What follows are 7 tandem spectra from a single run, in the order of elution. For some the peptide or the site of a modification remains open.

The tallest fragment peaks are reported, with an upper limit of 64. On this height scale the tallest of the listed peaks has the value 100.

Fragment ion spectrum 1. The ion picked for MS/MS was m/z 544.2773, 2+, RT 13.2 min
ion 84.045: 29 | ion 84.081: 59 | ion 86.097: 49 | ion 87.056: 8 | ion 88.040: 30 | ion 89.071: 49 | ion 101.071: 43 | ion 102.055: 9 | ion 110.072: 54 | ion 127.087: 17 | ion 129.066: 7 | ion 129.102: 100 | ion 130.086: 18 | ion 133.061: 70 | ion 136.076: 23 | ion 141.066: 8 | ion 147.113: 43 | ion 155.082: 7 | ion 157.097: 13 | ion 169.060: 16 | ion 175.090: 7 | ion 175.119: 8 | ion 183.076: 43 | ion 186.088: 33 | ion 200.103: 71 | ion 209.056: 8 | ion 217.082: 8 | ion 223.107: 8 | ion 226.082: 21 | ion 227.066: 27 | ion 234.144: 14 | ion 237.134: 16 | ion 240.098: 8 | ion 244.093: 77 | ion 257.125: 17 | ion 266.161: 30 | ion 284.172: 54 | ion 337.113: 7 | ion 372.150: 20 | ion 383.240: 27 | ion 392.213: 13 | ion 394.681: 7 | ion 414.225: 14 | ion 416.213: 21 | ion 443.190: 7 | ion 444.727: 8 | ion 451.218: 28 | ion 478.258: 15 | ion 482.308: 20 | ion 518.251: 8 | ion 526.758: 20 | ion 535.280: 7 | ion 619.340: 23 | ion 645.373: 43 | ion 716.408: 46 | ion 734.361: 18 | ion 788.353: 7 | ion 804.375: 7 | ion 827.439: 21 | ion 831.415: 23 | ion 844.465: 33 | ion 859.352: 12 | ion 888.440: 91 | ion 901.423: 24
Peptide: DQQAYVVHK - 90%
Share of listed intensity explained: 52% | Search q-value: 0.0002 | Organism: Nezara viridula | Observed mass: 1086.540 Da
What each peak is:
ion 84.045: 29 "imm(Q-NH3)" | ion 84.081: 59 "imm(K-NH3)" | ion 86.097: 49 "none" | ion 87.056: 8 "none" | ion 88.040: 30 "a1" | ion 89.071: 49 "none" | ion 101.071: 43 "imm(Q)" | ion 102.055: 9 "none" | ion 110.072: 54 "imm(H)" | ion 127.087: 17 "none" | ion 129.066: 7 "none" | ion 129.102: 100 "y1-H2O" | ion 130.086: 18 "y1-NH3" | ion 133.061: 70 "none" | ion 136.076: 23 "imm(Y)" | ion 141.066: 8 "none" | ion 147.113: 43 "y1" | ion 155.082: 7 "none" | ion 157.097: 13 "none" | ion 169.060: 16 "none" | ion 175.090: 7 "none" | ion 175.119: 8 "none" | ion 183.076: 43 "none" | ion 186.088: 33 "none" | ion 200.103: 71 "none" | ion 209.056: 8 "none" | ion 217.082: 8 "none" | ion 223.107: 8 "none" | ion 226.082: 21 "b2-H2O" | ion 227.066: 27 "b2-NH3" | ion 234.144: 14 "none" | ion 237.134: 16 "none" | ion 240.098: 8 "none" | ion 244.093: 77 "b2" | ion 257.125: 17 "none" | ion 266.161: 30 "y2-H2O" | ion 284.172: 54 "y2" | ion 337.113: 7 "none" | ion 372.150: 20 "b3" | ion 383.240: 27 "y3" | ion 392.213: 13 "none" | ion 394.681: 7 "none" | ion 414.225: 14 "y7-NH3^2" | ion 416.213: 21 "none" | ion 443.190: 7 "b4" | ion 444.727: 8 "none" | ion 451.218: 28 "none" | ion 478.258: 15 "y8-NH3^2" | ion 482.308: 20 "y4" | ion 518.251: 8 "none" | ion 526.758: 20 "none" | ion 535.280: 7 "precursor-H2O^2" | ion 619.340: 23 "none" | ion 645.373: 43 "y5" | ion 716.408: 46 "y6" | ion 734.361: 18 "none" | ion 788.353: 7 "none" | ion 804.375: 7 "none" | ion 827.439: 21 "y7-NH3" | ion 831.415: 23 "none" | ion 844.465: 33 "y7" | ion 859.352: 12 "none" | ion 888.440: 91 "none" | ion 901.423: 24 "none"

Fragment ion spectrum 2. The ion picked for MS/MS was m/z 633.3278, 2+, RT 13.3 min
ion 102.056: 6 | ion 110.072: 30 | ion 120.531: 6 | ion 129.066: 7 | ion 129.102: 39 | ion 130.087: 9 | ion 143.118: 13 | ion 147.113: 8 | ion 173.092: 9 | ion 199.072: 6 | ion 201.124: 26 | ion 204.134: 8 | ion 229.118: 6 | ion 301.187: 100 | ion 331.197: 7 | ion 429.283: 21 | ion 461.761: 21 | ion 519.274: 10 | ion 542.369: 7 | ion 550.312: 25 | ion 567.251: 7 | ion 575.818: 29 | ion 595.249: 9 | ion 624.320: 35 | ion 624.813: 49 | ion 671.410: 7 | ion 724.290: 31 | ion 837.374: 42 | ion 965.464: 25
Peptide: DLDNHEIKPGK - 99%
Share of listed intensity explained: 88% | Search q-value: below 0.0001 | Organism: Nezara viridula | Observed mass: 1264.641 Da
What each peak is:
ion 102.056: 6 "imm(E)" | ion 110.072: 30 "imm(H)" | ion 120.531: 6 "none" | ion 129.066: 7 "none" | ion 129.102: 39 "y1-H2O" | ion 130.087: 9 "y1-NH3" | ion 143.118: 13 "none" | ion 147.113: 8 "y1" | ion 173.092: 9 "none" | ion 199.072: 6 "none" | ion 201.124: 26 "a2" | ion 204.134: 8 "y2" | ion 229.118: 6 "b2" | ion 301.187: 100 "y3" | ion 331.197: 7 "none" | ion 429.283: 21 "y4" | ion 461.761: 21 "y8^2" | ion 519.274: 10 "y9^2" | ion 542.369: 7 "y5" | ion 550.312: 25 "none" | ion 567.251: 7 "a5" | ion 575.818: 29 "y10^2" | ion 595.249: 9 "b5" | ion 624.320: 35 "precursor-H2O^2" | ion 624.813: 49 "precursor-NH3^2" | ion 671.410: 7 "y6" | ion 724.290: 31 "b6" | ion 837.374: 42 "b7" | ion 965.464: 25 "b8"

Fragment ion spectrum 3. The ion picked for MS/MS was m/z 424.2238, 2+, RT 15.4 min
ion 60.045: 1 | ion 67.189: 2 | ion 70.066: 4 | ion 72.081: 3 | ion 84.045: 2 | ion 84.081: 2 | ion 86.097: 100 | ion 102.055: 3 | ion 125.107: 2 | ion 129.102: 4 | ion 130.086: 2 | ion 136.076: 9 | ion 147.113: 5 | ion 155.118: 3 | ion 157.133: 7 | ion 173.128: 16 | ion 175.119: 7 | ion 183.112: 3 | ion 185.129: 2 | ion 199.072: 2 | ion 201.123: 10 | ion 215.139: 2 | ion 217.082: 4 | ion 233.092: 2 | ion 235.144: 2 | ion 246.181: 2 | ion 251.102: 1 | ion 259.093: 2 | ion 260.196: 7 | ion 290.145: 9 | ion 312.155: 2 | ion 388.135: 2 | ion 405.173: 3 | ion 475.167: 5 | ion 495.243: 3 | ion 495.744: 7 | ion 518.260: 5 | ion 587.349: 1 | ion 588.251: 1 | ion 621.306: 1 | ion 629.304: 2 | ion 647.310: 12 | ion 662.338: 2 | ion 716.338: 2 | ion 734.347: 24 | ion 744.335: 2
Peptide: LSEEEIK - 60% or LSEEELK - 35%
These differ only by I and L, which have the same mass.
Observed mass: 846.433 Da
What each peak is (best match):
ion 60.045: 1 "imm(S)" | ion 67.189: 2 "none" | ion 70.066: 4 "none" | ion 72.081: 3 "none" | ion 84.045: 2 "imm(E-H2O)" | ion 84.081: 2 "imm(K-NH3)" | ion 86.097: 100 "imm(L/I)" | ion 102.055: 3 "imm(E)" | ion 125.107: 2 "none" | ion 129.102: 4 "y1-H2O" | ion 130.086: 2 "y1-NH3" | ion 136.076: 9 "none" | ion 147.113: 5 "y1" | ion 155.118: 3 "none" | ion 157.133: 7 "none" | ion 173.128: 16 "a2" | ion 175.119: 7 "none" | ion 183.112: 3 "b2-H2O" | ion 185.129: 2 "none" | ion 199.072: 2 "int SE-H2O" | ion 201.123: 10 "b2" | ion 215.139: 2 "none" | ion 217.082: 4 "int SE" | ion 233.092: 2 "none" | ion 235.144: 2 "none" | ion 246.181: 2 "none" | ion 251.102: 1 "none" | ion 259.093: 2 "int EE" | ion 260.196: 7 "y2" | ion 290.145: 9 "none" | ion 312.155: 2 "b3-H2O" | ion 388.135: 2 "int EEE" | ion 405.173: 3 "none" | ion 475.167: 5 "int SEEE" | ion 495.243: 3 "none" | ion 495.744: 7 "none" | ion 518.260: 5 "none" | ion 587.349: 1 "none" | ion 588.251: 1 "b5" | ion 621.306: 1 "none" | ion 629.304: 2 "none" | ion 647.310: 12 "none" | ion 662.338: 2 "none" | ion 716.338: 2 "y6-H2O" | ion 734.347: 24 "none" | ion 744.335: 2 "none"

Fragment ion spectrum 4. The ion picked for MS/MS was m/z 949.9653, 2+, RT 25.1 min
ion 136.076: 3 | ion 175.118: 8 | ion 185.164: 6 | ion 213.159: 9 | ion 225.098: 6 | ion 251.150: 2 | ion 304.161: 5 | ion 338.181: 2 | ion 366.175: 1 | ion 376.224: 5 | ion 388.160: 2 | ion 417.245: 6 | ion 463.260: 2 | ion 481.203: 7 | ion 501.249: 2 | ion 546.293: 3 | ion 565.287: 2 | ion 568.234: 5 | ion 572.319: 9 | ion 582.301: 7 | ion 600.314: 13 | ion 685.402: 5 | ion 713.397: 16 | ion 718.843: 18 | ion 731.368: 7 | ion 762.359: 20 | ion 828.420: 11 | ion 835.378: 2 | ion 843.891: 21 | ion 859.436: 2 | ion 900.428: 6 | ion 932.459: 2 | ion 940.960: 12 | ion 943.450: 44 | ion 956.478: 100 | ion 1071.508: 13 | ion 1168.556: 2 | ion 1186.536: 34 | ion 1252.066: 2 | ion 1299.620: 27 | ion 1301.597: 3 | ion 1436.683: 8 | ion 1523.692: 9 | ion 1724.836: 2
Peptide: VLYSHLDDPQGQEIER - 99%
Share of listed intensity explained: 97% | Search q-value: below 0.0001 | Organism: Nezara viridula | Observed mass: 1897.916 Da
What each peak is:
ion 136.076: 3 "imm(Y)" | ion 175.118: 8 "y1" | ion 185.164: 6 "a2" | ion 213.159: 9 "b2" | ion 225.098: 6 "int SH" | ion 251.150: 2 "int HL" | ion 304.161: 5 "y2" | ion 338.181: 2 "int SHL" | ion 366.175: 1 "int HLD" | ion 376.224: 5 "b3" | ion 388.160: 2 "int YSH" | ion 417.245: 6 "y3" | ion 463.260: 2 "b4" | ion 481.203: 7 "int HLDD" | ion 501.249: 2 "int LYSH" | ion 546.293: 3 "y4" | ion 565.287: 2 "none" | ion 568.234: 5 "none" | ion 572.319: 9 "a5" | ion 582.301: 7 "b5-H2O" | ion 600.314: 13 "b5" | ion 685.402: 5 "a6" | ion 713.397: 16 "b6" | ion 718.843: 18 "y12^2" | ion 731.368: 7 "y6" | ion 762.359: 20 "y13^2" | ion 828.420: 11 "b7" | ion 835.378: 2 "y14-NH3^2" | ion 843.891: 21 "y14^2" | ion 859.436: 2 "y7" | ion 900.428: 6 "y15^2" | ion 932.459: 2 "none" | ion 940.960: 12 "precursor-H2O^2" | ion 943.450: 44 "b8" | ion 956.478: 100 "y8" | ion 1071.508: 13 "y9" | ion 1168.556: 2 "b10" | ion 1186.536: 34 "y10" | ion 1252.066: 2 "none" | ion 1299.620: 27 "y11" | ion 1301.597: 3 "none" | ion 1436.683: 8 "y12" | ion 1523.692: 9 "y13" | ion 1724.836: 2 "b15"

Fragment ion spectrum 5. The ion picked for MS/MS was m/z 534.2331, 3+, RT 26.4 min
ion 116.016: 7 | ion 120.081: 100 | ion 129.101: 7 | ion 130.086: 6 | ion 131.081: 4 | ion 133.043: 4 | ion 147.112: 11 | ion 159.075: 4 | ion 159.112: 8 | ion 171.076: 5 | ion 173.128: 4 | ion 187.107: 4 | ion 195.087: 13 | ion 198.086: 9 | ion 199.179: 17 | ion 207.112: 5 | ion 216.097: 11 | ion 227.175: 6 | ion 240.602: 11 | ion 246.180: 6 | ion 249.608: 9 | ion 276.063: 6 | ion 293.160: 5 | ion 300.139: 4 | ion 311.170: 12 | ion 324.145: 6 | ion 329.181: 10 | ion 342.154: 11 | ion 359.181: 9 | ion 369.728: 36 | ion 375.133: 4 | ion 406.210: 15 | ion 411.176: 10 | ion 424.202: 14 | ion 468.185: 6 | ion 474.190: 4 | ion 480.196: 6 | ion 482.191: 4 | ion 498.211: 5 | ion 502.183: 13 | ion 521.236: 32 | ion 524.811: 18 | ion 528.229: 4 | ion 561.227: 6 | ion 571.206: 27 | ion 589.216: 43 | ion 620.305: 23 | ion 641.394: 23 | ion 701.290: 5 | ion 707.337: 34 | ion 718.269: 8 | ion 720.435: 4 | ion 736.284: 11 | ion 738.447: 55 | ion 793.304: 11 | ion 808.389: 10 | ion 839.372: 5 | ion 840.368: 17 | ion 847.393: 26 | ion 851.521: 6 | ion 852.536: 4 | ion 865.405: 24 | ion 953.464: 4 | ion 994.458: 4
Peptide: HGFC(cam)SFGTSVDC(cam)VK - 99%
Share of listed intensity explained: 60% | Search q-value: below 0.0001 | Organism: Nezara viridula | Observed mass: 1599.677 Da
What each peak is:
ion 116.016: 7 "none" | ion 120.081: 100 "imm(F)" | ion 129.101: 7 "y1-H2O" | ion 130.086: 6 "y1-NH3" | ion 131.081: 4 "int GT-CO" | ion 133.043: 4 "imm(C(cam))" | ion 147.112: 11 "y1" | ion 159.075: 4 "int GT" | ion 159.112: 8 "int SV-CO" | ion 171.076: 5 "none" | ion 173.128: 4 "none" | ion 187.107: 4 "int SV" | ion 195.087: 13 "b2" | ion 198.086: 9 "none" | ion 199.179: 17 "none" | ion 207.112: 5 "none" | ion 216.097: 11 "none" | ion 227.175: 6 "none" | ion 240.602: 11 "none" | ion 246.180: 6 "y2" | ion 249.608: 9 "none" | ion 276.063: 6 "int DC(cam)" | ion 293.160: 5 "none" | ion 300.139: 4 "none" | ion 311.170: 12 "none" | ion 324.145: 6 "b3-H2O" | ion 329.181: 10 "none" | ion 342.154: 11 "b3" | ion 359.181: 9 "none" | ion 369.728: 36 "none" | ion 375.133: 4 "int VDC(cam)" | ion 406.210: 15 "y3" | ion 411.176: 10 "none" | ion 424.202: 14 "y8-H2O^2" | ion 468.185: 6 "none" | ion 474.190: 4 "a4" | ion 480.196: 6 "none" | ion 482.191: 4 "b9-H2O^2" | ion 498.211: 5 "none" | ion 502.183: 13 "b4" | ion 521.236: 32 "y4" | ion 524.811: 18 "none" | ion 528.229: 4 "precursor-H2O^3" | ion 561.227: 6 "none" | ion 571.206: 27 "b5-H2O" | ion 589.216: 43 "b5" | ion 620.305: 23 "y5" | ion 641.394: 23 "none" | ion 701.290: 5 "none" | ion 707.337: 34 "y6" | ion 718.269: 8 "b6-H2O" | ion 720.435: 4 "none" | ion 736.284: 11 "b6" | ion 738.447: 55 "none" | ion 793.304: 11 "b7" | ion 808.389: 10 "y7" | ion 839.372: 5 "none" | ion 840.368: 17 "none" | ion 847.393: 26 "y8-H2O" | ion 851.521: 6 "none" | ion 852.536: 4 "none" | ion 865.405: 24 "y8" | ion 953.464: 4 "none" | ion 994.458: 4 "y9-H2O"

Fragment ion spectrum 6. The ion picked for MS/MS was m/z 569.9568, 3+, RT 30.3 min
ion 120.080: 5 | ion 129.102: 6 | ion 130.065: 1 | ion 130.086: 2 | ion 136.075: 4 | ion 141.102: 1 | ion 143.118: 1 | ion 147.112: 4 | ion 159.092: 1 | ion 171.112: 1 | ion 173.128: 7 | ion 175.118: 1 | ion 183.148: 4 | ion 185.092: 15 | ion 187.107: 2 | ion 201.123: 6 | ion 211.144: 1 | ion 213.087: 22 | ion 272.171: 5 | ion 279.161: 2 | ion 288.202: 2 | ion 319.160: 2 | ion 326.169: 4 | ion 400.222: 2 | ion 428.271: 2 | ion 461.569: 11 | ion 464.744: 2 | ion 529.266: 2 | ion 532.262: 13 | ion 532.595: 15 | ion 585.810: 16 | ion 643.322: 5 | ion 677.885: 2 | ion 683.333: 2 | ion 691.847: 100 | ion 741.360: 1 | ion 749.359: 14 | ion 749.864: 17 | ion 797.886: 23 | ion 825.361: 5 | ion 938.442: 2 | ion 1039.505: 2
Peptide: IPDPDIEEIEERPR - 99%
Share of listed intensity explained: 83% | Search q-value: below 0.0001 | Organism: Nezara viridula | Observed mass: 1706.849 Da
What each peak is:
ion 120.080: 5 "none" | ion 129.102: 6 "none" | ion 130.065: 1 "none" | ion 130.086: 2 "none" | ion 136.075: 4 "none" | ion 141.102: 1 "none" | ion 143.118: 1 "none" | ion 147.112: 4 "none" | ion 159.092: 1 "none" | ion 171.112: 1 "none" | ion 173.128: 7 "none" | ion 175.118: 1 "y1" | ion 183.148: 4 "a2" | ion 185.092: 15 "int PD-CO" | ion 187.107: 2 "none" | ion 201.123: 6 "none" | ion 211.144: 1 "b2" | ion 213.087: 22 "int PD" | ion 272.171: 5 "y2" | ion 279.161: 2 "y4^2" | ion 288.202: 2 "none" | ion 319.160: 2 "none" | ion 326.169: 4 "b3" | ion 400.222: 2 "y6^2" | ion 428.271: 2 "y3" | ion 461.569: 11 "y11^3" | ion 464.744: 2 "y7^2" | ion 529.266: 2 "y8^2" | ion 532.262: 13 "y13^3" | ion 532.595: 15 "y13^3 iso1" | ion 585.810: 16 "y9^2" | ion 643.322: 5 "y10^2" | ion 677.885: 2 "none" | ion 683.333: 2 "y11-NH3^2" | ion 691.847: 100 "y11^2" | ion 741.360: 1 "none" | ion 749.359: 14 "y12^2" | ion 749.864: 17 "y12^2 iso1" | ion 797.886: 23 "y13^2" | ion 825.361: 5 "none" | ion 938.442: 2 "none" | ion 1039.505: 2 "y8-H2O"

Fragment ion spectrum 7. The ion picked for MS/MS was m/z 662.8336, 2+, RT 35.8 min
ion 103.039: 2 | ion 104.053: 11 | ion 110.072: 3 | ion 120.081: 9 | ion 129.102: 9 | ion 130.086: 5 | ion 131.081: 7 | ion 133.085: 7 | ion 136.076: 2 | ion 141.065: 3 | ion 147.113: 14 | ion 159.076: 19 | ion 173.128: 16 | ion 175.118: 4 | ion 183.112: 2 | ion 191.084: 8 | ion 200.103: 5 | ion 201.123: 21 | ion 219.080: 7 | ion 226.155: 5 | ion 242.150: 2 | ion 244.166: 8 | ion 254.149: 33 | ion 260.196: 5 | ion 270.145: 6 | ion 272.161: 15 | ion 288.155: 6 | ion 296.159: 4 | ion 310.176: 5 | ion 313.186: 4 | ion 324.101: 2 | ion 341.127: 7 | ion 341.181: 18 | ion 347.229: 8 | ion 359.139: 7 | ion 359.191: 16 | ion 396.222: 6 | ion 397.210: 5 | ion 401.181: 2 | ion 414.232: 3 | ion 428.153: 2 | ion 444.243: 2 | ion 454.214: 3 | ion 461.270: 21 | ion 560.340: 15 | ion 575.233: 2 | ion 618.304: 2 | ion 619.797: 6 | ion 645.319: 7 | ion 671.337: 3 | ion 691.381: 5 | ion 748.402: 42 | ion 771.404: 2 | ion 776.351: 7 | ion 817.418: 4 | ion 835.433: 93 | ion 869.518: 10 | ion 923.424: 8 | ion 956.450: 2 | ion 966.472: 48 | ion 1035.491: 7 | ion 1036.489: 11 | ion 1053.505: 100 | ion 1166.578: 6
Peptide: ASISMSGMVNSIK - 99%
Share of listed intensity explained: 80% | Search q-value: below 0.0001 | Organism: Nezara viridula | Observed mass: 1323.653 Da
What each peak is:
ion 103.039: 2 "none" | ion 104.053: 11 "imm(M)" | ion 110.072: 3 "none" | ion 120.081: 9 "none" | ion 129.102: 9 "y1-H2O" | ion 130.086: 5 "y1-NH3" | ion 131.081: 7 "a2" | ion 133.085: 7 "none" | ion 136.076: 2 "none" | ion 141.065: 3 "b2-H2O" | ion 147.113: 14 "y1" | ion 159.076: 19 "b2" | ion 173.128: 16 "int SI-CO" | ion 175.118: 4 "none" | ion 183.112: 2 "int SI-H2O" | ion 191.084: 8 "int SM-CO" | ion 200.103: 5 "none" | ion 201.123: 21 "int SI" | ion 219.080: 7 "int SM" | ion 226.155: 5 "none" | ion 242.150: 2 "none" | ion 244.166: 8 "a3" | ion 254.149: 33 "b3-H2O" | ion 260.196: 5 "y2" | ion 270.145: 6 "int SIS-H2O" | ion 272.161: 15 "b3" | ion 288.155: 6 "int SIS" | ion 296.159: 4 "none" | ion 310.176: 5 "none" | ion 313.186: 4 "none" | ion 324.101: 2 "none" | ion 341.127: 7 "none" | ion 341.181: 18 "b4-H2O" | ion 347.229: 8 "y3" | ion 359.139: 7 "none" | ion 359.191: 16 "b4" | ion 396.222: 6 "none" | ion 397.210: 5 "none" | ion 401.181: 2 "none" | ion 414.232: 3 "int VNSI" | ion 428.153: 2 "none" | ion 444.243: 2 "y4-NH3" | ion 454.214: 3 "none" | ion 461.270: 21 "y4" | ion 560.340: 15 "y5" | ion 575.233: 2 "none" | ion 618.304: 2 "y12-H2O^2" | ion 619.797: 6 "none" | ion 645.319: 7 "none" | ion 671.337: 3 "none" | ion 691.381: 5 "y6" | ion 748.402: 42 "y7" | ion 771.404: 2 "none" | ion 776.351: 7 "none" | ion 817.418: 4 "y8-H2O" | ion 835.433: 93 "y8" | ion 869.518: 10 "none" | ion 923.424: 8 "none" | ion 956.450: 2 "none" | ion 966.472: 48 "y9" | ion 1035.491: 7 "y10-H2O" | ion 1036.489: 11 "none" | ion 1053.505: 100 "y10" | ion 1166.578: 6 "y11"

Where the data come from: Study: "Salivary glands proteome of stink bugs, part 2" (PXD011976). Sample species: Nezara viridula. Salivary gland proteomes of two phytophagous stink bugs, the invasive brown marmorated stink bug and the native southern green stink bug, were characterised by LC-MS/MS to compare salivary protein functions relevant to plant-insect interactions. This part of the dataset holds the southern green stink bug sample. Conditions of this sample: material: salivary glands; sex and stage: mature female; extract: soluble protein extract, trypsin digest. The protein sample was treated with trypsin for digestion. The mass spectrometer was Q Exactive Plus.